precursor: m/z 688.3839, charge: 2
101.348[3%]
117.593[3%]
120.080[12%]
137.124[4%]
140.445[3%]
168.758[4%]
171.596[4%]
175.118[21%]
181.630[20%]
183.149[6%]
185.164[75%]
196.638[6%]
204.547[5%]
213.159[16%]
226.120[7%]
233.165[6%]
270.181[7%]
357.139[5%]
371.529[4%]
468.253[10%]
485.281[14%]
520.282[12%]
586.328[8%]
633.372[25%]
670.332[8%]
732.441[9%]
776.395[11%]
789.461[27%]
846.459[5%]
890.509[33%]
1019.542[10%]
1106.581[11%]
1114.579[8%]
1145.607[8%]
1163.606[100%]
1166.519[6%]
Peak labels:
* 175.118 = y1
* 633.372 = y5
* 732.441 = y6
* 789.461 = y7
* 890.509 = y8
* 1019.542 = y9
* 1106.581 = y10
* 1163.606 = y11
* 213.159 = b2
* 270.181 = b3
* 185.164 = a2
Assignment: VIGSETGVITMLR (prob. 99%)
Error: -0.6 ppm
Order taken from the database: V1-I2, I9-L12

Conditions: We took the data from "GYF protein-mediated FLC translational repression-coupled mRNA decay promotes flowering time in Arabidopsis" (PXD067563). Taxonomy: Arabidopsis thaliana. Sample conditions: material: seedlings; time: 1 week old; genotype: wild type; treatment: GFP-Trap pull-down; extract: GFP-Trap immunoprecipitate, on-bead digest. Protease used: trypsin. How were the spectra acquired? On Orbitrap Eclipse, using HCD.